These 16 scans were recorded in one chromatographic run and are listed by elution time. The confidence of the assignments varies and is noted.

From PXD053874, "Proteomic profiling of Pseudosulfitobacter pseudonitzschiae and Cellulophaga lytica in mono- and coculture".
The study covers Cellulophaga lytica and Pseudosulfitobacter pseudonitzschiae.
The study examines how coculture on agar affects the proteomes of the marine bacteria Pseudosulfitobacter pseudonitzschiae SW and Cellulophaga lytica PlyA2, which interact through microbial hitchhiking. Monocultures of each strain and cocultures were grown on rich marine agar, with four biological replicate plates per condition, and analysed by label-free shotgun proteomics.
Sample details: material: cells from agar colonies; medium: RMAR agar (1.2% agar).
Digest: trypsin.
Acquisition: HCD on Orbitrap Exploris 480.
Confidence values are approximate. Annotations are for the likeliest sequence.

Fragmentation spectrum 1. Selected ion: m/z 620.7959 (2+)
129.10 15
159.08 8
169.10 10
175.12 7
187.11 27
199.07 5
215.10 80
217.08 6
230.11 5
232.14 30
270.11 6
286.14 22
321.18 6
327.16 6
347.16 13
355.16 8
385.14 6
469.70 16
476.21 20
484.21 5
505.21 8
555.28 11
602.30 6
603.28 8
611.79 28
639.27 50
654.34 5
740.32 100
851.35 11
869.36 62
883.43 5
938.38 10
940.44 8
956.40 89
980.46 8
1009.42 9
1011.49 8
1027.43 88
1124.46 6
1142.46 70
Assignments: 321.18 y3+ +SSK | 555.28 y5+ +SF | 654.34 y6+ +V | 883.43 y8+ +ND | 940.44 y9+ +G | 1011.49 y10+ +A | 230.11 b2+ +QT | 129.10 y1-H2O+ | 611.79 p-H2O++
Rank 1: QTAGNDVSFSSK (0.90)
Elemental formula: C51H81N15O21
Matched intensity: 10%
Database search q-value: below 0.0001
Observed mass: 1239.577 Da
Residues whose order the peaks leave open: Q1-T2, N5-D6, S8-F9, S10-K12

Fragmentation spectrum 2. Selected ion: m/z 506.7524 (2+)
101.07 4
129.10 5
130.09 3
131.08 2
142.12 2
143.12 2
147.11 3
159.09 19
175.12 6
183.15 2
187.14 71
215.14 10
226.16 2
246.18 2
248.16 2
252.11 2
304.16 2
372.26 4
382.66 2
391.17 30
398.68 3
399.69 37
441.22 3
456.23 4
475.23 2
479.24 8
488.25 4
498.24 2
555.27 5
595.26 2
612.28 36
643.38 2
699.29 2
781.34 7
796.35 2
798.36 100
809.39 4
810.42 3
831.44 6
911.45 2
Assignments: 175.12 y1+ +R | 304.16 y2+ +E | 555.27 y4+ +NH | 612.28 y5+ +G | 798.36 y6+ +W | 399.69 y6++ | 911.45 y7+ +I | 456.23 y7++ | 215.14 b2+ +TI | 595.26 y5-NH3+ | 781.34 y6-NH3+ | 391.17 y6-NH3++ | 187.14 a2+ | 498.24 p-NH3++ | 159.09 imm. W
Rank 1: TIWGNHER (0.99)
Elemental formula: C44H65N15O13
Matched intensity: 82%
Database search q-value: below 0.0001
Observed mass: 1011.490 Da
Residues whose order the peaks leave open: N5-H6
Apparently also in the isolation window: NHVQPIGMGVDPKK [z=3] - 147.11 y1+ | 252.11 b2+ | 372.26 y3+ | 479.24 b4+ | 643.38 y6+ | 831.44 y8+

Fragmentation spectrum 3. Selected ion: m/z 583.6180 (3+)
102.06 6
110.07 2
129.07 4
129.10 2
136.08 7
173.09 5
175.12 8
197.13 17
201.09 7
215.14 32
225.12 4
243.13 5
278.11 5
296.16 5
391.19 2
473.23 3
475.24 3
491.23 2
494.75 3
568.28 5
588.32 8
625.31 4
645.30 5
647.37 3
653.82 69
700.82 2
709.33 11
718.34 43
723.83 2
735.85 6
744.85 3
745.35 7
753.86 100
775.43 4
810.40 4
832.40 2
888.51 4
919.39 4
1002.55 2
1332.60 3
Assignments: 175.12 y1+ +R | 475.24 y3+ +YH | 588.32 y4+ +L | 832.40 y6+ +ED | 494.75 y7++ +R | 568.28 y8++ +F | 625.31 y9++ +N | 653.82 y10++ +G | 718.34 y11++ +E | 753.86 y12++ +A | 810.40 y13++ +I | 243.13 b2+ +EI | 645.30 y10-NH3++ | 709.33 y11-H2O++ | 744.85 y12-H2O++ | 745.35 y12-NH3++ | 225.12 b2-H2O+ | 296.16 b3-H2O+ | 102.06 a1+ | 215.14 a2+ | 173.09 int AE-CO | 201.09 int AE | 110.07 imm. H | 136.08 imm. Y
Rank 1: EIAEGNFREDLYHR (0.99)
Elemental formula: C76H113N23O25
Matched intensity: 84%
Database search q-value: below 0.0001
Observed mass: 1747.832 Da
Residues whose order the peaks leave open: E9-D10, Y12-H13

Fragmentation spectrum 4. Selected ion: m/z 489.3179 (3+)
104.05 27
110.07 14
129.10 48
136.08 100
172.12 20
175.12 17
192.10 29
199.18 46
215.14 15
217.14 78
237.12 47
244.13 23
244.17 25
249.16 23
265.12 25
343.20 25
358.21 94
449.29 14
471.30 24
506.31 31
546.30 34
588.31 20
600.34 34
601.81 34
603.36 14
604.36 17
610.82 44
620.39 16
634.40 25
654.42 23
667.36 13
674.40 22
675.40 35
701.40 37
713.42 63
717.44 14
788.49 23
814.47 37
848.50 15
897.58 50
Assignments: 244.17 y2+ +PK | 897.58 y8+ | 449.29 y8++ | 620.39 y11++ +DKV | 129.10 y1-H2O+ | 199.18 a2+
Rank 1: LIDKVPTTLKIPK (0.90)
Elemental formula: C69H124N16O18
Matched intensity: 15%
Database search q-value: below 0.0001
Observed mass: 1464.932 Da
Residues whose order the peaks leave open: D3-V5, P6-I11, P12-K13
Apparently also in the isolation window: YTIEIPNK [z=2] - 265.12 b2+ | 358.21 y3+ | 471.30 y4+ | 600.34 y5+ | 713.42 y6+ | 814.47 y7+

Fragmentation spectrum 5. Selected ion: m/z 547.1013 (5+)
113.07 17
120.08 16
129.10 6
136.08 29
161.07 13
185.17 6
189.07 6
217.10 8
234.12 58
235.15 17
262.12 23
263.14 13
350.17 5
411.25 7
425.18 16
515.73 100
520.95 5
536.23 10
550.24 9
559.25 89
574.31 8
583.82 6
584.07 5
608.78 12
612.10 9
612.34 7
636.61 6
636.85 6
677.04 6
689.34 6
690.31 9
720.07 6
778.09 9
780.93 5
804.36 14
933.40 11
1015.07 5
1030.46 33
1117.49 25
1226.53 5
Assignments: 780.93 y13++ | 520.95 y13+++ | 1015.07 y18++ | 677.04 y18+++ | 189.07 b2+ +GM | 129.10 y1-H2O+ | 161.07 a2+ | 120.08 imm. F | 136.08 imm. Y
Rank 1: GMVIC[+71.0371]KPGSVKPHSKFEAEVYILK (0.60)
Observed mass: 2730.470 Da
Apparently also in the isolation window: NFYVSPEDDYHVR [z=3] - 262.12 b2+ | 411.25 y3+ | 425.18 b3+ | 574.31 y4+ | 689.34 y5+ | 804.36 y6+ | 1030.46 y8+ | 1117.49 y9+

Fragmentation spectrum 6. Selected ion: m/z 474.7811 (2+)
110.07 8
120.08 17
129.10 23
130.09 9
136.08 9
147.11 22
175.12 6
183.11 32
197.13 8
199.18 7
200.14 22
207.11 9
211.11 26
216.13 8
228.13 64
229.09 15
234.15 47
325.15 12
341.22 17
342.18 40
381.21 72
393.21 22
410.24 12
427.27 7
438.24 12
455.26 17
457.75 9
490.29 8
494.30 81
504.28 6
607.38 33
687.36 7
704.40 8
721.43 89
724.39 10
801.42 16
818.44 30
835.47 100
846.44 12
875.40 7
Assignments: 147.11 y1+ +K | 234.15 y2+ +S | 381.21 y3+ +F | 494.30 y4+ +L | 607.38 y5+ +I | 721.43 y6+ +N | 835.47 y7+ +N | 228.13 b2+ +LN | 342.18 b3+ +N | 455.26 b4+ +I | 129.10 y1-H2O+ | 130.09 y1-NH3+ | 216.13 y2-H2O+ | 704.40 y6-NH3+ | 818.44 y7-NH3+ | 211.11 b2-NH3+ | 325.15 b3-NH3+ | 438.24 b4-NH3+ | 200.14 a2+ | 427.27 a4+ | 229.09 int NN | 341.22 int NIL | 120.08 imm. F
Rank 1: LNNILFSK (0.99)
Elemental formula: C44H73N11O12
Matched intensity: 80%
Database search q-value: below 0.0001
Observed mass: 947.548 Da
Residues whose order the peaks leave open: none

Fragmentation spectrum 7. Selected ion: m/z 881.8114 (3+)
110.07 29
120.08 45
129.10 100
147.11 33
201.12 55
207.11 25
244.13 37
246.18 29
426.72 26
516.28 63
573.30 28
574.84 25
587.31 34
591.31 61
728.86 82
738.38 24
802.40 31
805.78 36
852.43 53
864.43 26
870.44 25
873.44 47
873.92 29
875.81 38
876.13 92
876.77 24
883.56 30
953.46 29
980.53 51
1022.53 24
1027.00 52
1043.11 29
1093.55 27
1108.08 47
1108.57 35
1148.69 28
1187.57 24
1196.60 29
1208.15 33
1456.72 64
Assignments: 147.11 y1+ +K | 246.18 y2+ +V | 883.56 y8+ | 1148.69 y10+ +HQ | 574.84 y10++ | 1043.11 y18++ | 1208.15 y21++ +SNE | 805.78 y21+++ | 1093.55 b19++ | 129.10 y1-H2O+ | 201.12 a2+ | 875.81 p-H2O+++ | 876.13 p-NH3+++ | 110.07 imm. H | 120.08 imm. F
Rank 1: EVSNETGYKFQVIHQSPQLLVVK (0.90)
Elemental formula: C120H191N31O36
Matched intensity: 39%
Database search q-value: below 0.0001
Observed mass: 2642.412 Da
Residues whose order the peaks leave open: E1-V2, S3-E5, T6-I13, H14-Q15, S16-L19, L20-V21

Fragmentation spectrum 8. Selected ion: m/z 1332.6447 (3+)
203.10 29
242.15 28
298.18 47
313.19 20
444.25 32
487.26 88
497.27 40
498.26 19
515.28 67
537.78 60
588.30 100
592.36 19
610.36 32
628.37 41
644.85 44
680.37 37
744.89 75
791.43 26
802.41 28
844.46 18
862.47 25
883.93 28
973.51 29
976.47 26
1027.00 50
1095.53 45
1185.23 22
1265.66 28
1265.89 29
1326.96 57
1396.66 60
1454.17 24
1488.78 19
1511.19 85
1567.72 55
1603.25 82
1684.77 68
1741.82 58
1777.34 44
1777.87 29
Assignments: 973.51 y8+ | 487.26 y8++ | 537.78 y9++ +T | 588.30 y10++ +T | 644.85 y11++ +I | 680.37 y12++ +A | 1488.78 y13+ +E | 744.89 y13++ | 802.41 y14++ +D | 883.93 y15++ +Y | 976.47 y17++ +NA | 1027.00 y18++ +T | 1095.53 y19++ +H | 1396.66 y24++ | 1454.17 y25++ +D | 1511.19 y26++ +N | 1567.72 y27++ +I | 1603.25 y28++ +A | 1684.77 y29++ +Y | 203.10 b2+ +TT | 444.25 b4+ +LQ | 515.28 b5+ +A | 628.37 b6+ +L | 791.43 b7+ +Y | 862.47 b8+ +A | 298.18 b3-H2O+ | 497.27 b5-H2O+ | 498.26 b5-NH3+ | 610.36 b6-H2O+ | 844.46 b8-H2O+ | 1326.96 p-NH3+++ | 242.15 int LQ | 313.19 int LQA
Rank 1: TTLQALYAINDNC[+71.0371]NSLHTNAYDEAITTPTEESVRR (0.90)
Observed mass: 3994.912 Da

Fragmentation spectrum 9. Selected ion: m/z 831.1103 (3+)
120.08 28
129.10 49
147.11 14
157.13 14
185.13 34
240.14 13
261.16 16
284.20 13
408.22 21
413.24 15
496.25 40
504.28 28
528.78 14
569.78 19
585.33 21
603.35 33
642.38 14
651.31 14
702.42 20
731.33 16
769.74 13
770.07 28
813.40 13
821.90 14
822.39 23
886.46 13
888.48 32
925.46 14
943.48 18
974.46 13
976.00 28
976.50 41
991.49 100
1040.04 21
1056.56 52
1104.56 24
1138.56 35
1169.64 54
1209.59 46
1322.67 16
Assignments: 147.11 y1+ +K | 261.16 y2+ +N | 408.22 y3+ +F | 651.31 y5+ +QD | 991.49 y8+ +PKD | 496.25 y8++ | 1138.56 y9+ +F | 569.78 y9++ | 1209.59 y10+ +A | 1322.67 y11+ +I | 925.46 y16++ | 976.00 y17++ +T | 1040.04 y18++ +K | 1104.56 y19++ +E | 185.13 b2+ +LA | 284.20 b3+ +V | 413.24 b4+ +E | 642.38 b6+ +KT | 886.46 b8+ +ED | 943.48 b9+ +G | 1056.56 b10+ +L | 528.78 b10++ | 1169.64 b11+ +L | 129.10 y1-H2O+ | 974.46 y8-NH3+ | 157.13 a2+ | 731.33 int PKDQDF | 120.08 imm. F | 976.50 y17++ M+1
Rank 1: LAVEKTEDGLLIAFPKDQDFNK (0.99)
Elemental formula: C113H179N27O36
Matched intensity: 77%
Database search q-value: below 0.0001
Observed mass: 2490.309 Da
Residues whose order the peaks leave open: L1-A2, E7-D8, P15-D17, Q18-D19

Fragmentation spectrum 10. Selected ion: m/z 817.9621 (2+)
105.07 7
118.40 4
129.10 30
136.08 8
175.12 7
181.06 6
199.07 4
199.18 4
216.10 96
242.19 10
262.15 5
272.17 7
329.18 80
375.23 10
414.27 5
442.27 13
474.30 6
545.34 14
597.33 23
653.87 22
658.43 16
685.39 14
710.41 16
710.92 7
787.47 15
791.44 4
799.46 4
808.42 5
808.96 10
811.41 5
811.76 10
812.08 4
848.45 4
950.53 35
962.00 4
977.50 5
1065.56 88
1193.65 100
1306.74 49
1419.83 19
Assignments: 175.12 y1+ +R | 262.15 y2+ +S | 375.23 y3+ +L | 474.30 y4+ +V | 545.34 y5+ +A | 658.43 y6+ +I | 787.47 y7+ +E | 950.53 y8+ +Y | 1065.56 y9+ +D | 1193.65 y10+ +K | 597.33 y10++ | 1306.74 y11+ +I | 653.87 y11++ | 1419.83 y12+ +I | 710.41 y12++ | 216.10 b2+ +SQ | 329.18 b3+ +I | 442.27 b4+ +I | 685.39 b6+ +KD | 848.45 b7+ +Y | 977.50 b8+ +E | 199.07 b2-NH3+ | 414.27 a4+ | 808.96 p-H2O++ | 242.19 int IK | 136.08 imm. Y
Rank 1: SQIIKDYEIAVLSR (0.99)
Elemental formula: C73H123N19O23
Matched intensity: 87%
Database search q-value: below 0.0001
Observed mass: 1633.910 Da
Residues whose order the peaks leave open: S1-Q2

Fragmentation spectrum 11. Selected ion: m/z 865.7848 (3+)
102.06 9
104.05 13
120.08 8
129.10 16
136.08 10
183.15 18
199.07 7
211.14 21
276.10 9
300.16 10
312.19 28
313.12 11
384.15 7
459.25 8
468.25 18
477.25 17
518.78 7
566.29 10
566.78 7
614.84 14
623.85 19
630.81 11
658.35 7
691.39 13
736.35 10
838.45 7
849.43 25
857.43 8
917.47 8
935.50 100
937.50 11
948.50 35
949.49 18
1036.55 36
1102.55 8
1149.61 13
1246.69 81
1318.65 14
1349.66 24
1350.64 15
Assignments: 477.25 y4+ | 691.39 y6+ +TI | 838.45 y7+ +F | 935.50 y8+ +P | 468.25 y8++ | 1036.55 y9+ +T | 518.78 y9++ | 1246.69 y11+ +PL | 623.85 y11++ | 276.10 b3+ +SGM | 736.35 b7+ | 849.43 b8+ +L | 948.50 b9+ +V | 1349.66 b14+ | 129.10 y1-H2O+ | 459.25 y8-H2O++ | 614.84 y11-H2O++ | 566.29 b12-H2O++ | 566.78 b12-NH3++ | 630.81 b13-H2O++ | 183.15 int PL-CO | 211.14 int PL | 312.19 int PLT | 102.06 imm. E | 104.05 imm. M | 120.08 imm. F
Rank 1: SGMANKFLVGGSEAPLTPFTIAQMK (0.90)
Elemental formula: C116H187N29O34S2
Matched intensity: 79%
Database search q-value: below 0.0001
Observed mass: 2594.333 Da
Residues whose order the peaks leave open: S1-M3, A4-F7, G10-A14, P15-L16, T20-I21, A22-K25

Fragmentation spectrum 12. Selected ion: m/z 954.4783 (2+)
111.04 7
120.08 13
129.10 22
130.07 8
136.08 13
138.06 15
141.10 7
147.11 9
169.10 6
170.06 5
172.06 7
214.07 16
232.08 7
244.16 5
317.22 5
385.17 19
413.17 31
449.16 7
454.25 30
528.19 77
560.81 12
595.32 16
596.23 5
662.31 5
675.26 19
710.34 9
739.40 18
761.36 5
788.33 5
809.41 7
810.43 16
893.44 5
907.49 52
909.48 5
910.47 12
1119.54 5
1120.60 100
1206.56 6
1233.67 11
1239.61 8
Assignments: 147.11 y1+ +K | 595.32 y4+ +YRE | 710.34 y5+ +D | 809.41 y6+ +V | 910.47 y7+ +T | 1120.60 y9+ +PL | 560.81 y9++ | 1233.67 y10+ +L | 413.17 b4+ | 528.19 b5+ +D | 675.26 b6+ +F | 788.33 b7+ +L | 129.10 y1-H2O+ | 893.44 y7-NH3+ | 739.40 y12-H2O++ | 385.17 a4+ | 120.08 imm. F | 136.08 imm. Y
Rank 1: [Gln->pyro-Glu]-QSDVDFLPLTVDYREK (0.99)
Elemental formula: C86H130N20O29
Matched intensity: 63%
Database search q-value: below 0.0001
Observed mass: 1906.942 Da
Residues whose order the peaks leave open: Q1-V4, P8-L9, Y13-E15

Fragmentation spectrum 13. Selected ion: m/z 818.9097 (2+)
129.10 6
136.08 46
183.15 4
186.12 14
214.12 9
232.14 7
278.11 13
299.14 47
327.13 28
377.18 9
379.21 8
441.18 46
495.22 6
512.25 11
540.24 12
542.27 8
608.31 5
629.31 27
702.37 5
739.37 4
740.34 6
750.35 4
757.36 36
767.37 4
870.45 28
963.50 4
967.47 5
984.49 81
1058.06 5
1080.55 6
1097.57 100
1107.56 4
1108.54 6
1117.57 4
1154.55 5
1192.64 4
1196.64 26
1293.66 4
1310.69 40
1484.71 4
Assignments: 232.14 y2+ +GR | 379.21 y3+ +F | 542.27 y4+ +Y | 629.31 y5+ +S | 757.36 y6+ +Q | 870.45 y7+ +L | 984.49 y8+ +N | 1097.57 y9+ +L | 1196.64 y10+ +V | 1310.69 y11+ +N | 327.13 b2+ +YY | 441.18 b3+ +N | 540.24 b4+ +V | 767.37 b6+ +LN | 740.34 y6-NH3+ | 967.47 y8-NH3+ | 1080.55 y9-NH3+ | 1293.66 y11-NH3+ | 750.35 b6-NH3+ | 299.14 a2+ | 512.25 a4+ | 186.12 int NV-CO | 214.12 int NV | 278.11 int YN | 377.18 int YNV | 136.08 imm. Y
Rank 1: YYNVLNLQSYFGR (0.99)
Elemental formula: C77H109N19O21
Matched intensity: 90%
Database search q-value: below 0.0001
Observed mass: 1635.805 Da
Residues whose order the peaks leave open: G12-R13

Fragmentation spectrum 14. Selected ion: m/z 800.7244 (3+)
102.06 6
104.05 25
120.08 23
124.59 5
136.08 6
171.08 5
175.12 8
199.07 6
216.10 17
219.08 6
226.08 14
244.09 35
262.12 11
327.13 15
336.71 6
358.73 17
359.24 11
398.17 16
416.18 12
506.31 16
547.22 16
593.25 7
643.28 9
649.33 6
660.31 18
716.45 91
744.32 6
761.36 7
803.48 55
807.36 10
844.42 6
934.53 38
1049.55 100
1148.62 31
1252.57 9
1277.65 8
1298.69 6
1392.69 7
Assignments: 175.12 y1+ +R | 359.24 y3+ +AL | 506.31 y4+ +F | 716.45 y6+ +PI | 358.73 y6++ | 803.48 y7+ +S | 934.53 y8+ +M | 1049.55 y9+ +D | 1148.62 y10+ +V | 1277.65 y11+ +E | 244.09 b2+ +NE | 416.18 b4+ +TA | 547.22 b5+ +M | 660.31 b6+ +L | 761.36 b7+ +T | 1252.57 b11+ | 226.08 b2-H2O+ | 327.13 b3-H2O+ | 398.17 b4-H2O+ | 643.28 b6-NH3+ | 744.32 b7-NH3+ | 216.10 a2+ | 219.08 int MS | 262.12 int FN | 102.06 imm. E | 104.05 imm. M | 120.08 imm. F
Rank 1: NETAMLTTFNEVDMSPIFALR (0.99)
Elemental formula: C105H166N26O34S2
Matched intensity: 90%
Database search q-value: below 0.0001
Observed mass: 2399.151 Da
Residues whose order the peaks leave open: N1-E2, T3-A4, T8-N10, P16-I17, A19-L20

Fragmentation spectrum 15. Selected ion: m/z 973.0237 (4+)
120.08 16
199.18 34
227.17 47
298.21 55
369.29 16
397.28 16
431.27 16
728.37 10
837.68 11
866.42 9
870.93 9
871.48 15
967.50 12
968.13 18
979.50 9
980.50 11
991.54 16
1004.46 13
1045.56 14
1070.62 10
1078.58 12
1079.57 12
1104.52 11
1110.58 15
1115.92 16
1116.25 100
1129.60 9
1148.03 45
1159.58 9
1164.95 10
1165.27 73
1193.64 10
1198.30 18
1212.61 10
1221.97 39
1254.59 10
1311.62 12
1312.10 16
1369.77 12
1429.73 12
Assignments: 871.48 y8+ | 1070.62 y10+ +AK | 1369.77 y13+ +GEL | 1115.92 y30+++ | 1164.95 y31+++ +F | 227.17 b2+ +IL | 298.21 b3+ +A | 397.28 b4+ +V | 199.18 a2+ | 369.29 a4+ | 431.27 int LAVF | 120.08 imm. F
Rank 1: ILAVFPDYLSKEQQFEDALAQLGELAKSPEANIIK (0.60)
Observed mass: 3888.066 Da

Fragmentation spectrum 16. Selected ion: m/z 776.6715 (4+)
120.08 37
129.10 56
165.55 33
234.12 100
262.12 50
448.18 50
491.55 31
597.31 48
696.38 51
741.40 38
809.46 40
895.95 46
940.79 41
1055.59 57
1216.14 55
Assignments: 597.31 y5+ | 696.38 y6+ +V | 809.46 y7+ +I | 262.12 b2+ +NF | 448.18 b4+ +EG | 234.12 a2+ | 120.08 imm. F
Rank 1: NFEGLITSLNLIAEKYDYPIIVSTHPR (0.60)
Observed mass: 3102.657 Da